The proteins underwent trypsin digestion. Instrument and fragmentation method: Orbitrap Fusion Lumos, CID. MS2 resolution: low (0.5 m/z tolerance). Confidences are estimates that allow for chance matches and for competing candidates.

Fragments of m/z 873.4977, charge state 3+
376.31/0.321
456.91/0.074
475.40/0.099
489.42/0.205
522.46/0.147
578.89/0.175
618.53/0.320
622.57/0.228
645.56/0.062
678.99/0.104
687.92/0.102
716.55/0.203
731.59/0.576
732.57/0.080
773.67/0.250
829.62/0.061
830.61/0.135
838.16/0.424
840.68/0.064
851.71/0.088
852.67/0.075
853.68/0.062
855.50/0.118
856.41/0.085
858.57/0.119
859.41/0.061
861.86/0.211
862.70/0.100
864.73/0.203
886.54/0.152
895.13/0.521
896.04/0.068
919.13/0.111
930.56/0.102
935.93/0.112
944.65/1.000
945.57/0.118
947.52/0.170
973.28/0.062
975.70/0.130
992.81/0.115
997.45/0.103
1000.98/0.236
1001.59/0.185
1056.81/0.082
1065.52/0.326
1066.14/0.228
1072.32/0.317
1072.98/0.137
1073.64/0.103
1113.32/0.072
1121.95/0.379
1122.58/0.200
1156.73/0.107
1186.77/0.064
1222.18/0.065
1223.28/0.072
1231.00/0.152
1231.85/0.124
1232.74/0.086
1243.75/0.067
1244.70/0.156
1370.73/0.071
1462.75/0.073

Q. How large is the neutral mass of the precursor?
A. The m/z less the proton mass (1.00728), all multiplied by 3, is 2617.471 Da.

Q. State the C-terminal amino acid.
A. Lysine, written K.

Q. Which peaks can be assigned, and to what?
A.
376.31 y1 +K[TMT6plex]
489.42 y2 +I
618.53 y3 +E
731.59 y4 +L
830.61 y5 +V
944.65 y6 +N
1073.64 y7 +E
1244.70 y9 +GN
1462.75 y11 +SM
716.55 b2 +[TMT6plex]-EK[TMT6plex]
456.91 b4^2 +PV
522.46 b5^2 +M
1156.73 b6 +I
578.89 b6^2
1243.75 b7 +S
622.57 b7^2
687.92 b8^2 +M
773.67 b10^2 +GN
838.16 b11^2 +E
895.13 b12^2 +N
1000.98 b14^2 +VL
1065.52 b15^2 +E
678.99 b8-H2O^2
1113.32 b16-H2O^2
1121.95 b16^2 or y16-H2O^2
732.57 y4+i
945.57 y6+i

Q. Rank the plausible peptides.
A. [TMT6plex]-EK[TMT6plex]PVMISMGNENVLEIK[TMT6plex], 99%

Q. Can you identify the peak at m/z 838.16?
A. That peak, m/z 838.16, is b11^2: the first 11 residues (EKPVMISMGNE), charge 2+.